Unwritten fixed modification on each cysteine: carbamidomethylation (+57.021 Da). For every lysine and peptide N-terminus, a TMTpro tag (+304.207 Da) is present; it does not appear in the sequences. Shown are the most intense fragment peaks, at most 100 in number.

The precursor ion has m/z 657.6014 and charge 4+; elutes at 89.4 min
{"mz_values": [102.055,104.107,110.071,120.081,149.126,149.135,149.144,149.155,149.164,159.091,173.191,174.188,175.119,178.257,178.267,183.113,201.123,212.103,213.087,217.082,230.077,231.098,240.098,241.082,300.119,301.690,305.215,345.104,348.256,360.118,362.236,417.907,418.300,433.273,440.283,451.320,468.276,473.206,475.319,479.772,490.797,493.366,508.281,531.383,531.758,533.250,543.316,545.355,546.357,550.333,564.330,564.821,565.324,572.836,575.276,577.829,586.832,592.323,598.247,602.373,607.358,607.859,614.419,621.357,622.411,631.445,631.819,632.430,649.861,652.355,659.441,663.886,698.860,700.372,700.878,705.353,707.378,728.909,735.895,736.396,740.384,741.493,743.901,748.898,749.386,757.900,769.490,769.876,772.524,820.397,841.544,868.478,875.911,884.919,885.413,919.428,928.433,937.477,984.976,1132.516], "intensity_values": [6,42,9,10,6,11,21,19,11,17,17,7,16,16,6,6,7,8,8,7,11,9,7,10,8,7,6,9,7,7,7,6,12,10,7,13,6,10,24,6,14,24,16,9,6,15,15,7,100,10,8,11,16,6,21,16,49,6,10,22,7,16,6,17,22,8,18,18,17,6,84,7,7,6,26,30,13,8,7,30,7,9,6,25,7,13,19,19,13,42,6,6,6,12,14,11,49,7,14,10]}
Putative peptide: GLAILSETEFLSCANDASIRR
ID confidence: 99%
Runners-up: nothing close
Molecular formula: C106[13C]7H188N30[15N]2O37S
Mass error: +2.1 ppm
Share of listed intensity explained: 39%
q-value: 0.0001
Source protein: Phospholipase A-2-activating protein (Plaa, P27612)
Position in protein: 196-216
Measured neutral mass: 2626.376 Da
Ions assigned: 175.119: y1, 602.373: y5, 301.690: y5^2+, 531.758: y9^2+, 575.276: y10^2+, 631.819: y11^2+, 705.353: y12^2+, 769.876: y13^2+, 820.397: y14^2+, 884.919: y15^2+, 928.433: y16^2+, 984.976: y17^2+, 362.236: b1, 475.319: b2, 546.357: b3, 659.441: b4, 772.524: b5, 700.372: y6-17, 1132.516: y10-17, 875.911: y15-18^2+, 919.428: y16-18^2+, 841.544: b6-18, 631.445: a4, 102.055: imm. E, 120.081: imm. F, 305.215: intact tag, 885.413: y15^2+ 13C

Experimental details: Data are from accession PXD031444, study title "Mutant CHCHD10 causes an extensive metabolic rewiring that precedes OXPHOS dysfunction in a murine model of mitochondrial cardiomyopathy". This sample is of Mus musculus origin. Experimental condition: material: heart. Digested with trypsin. MS instrument: Orbitrap Fusion Lumos | fragmentation: HCD.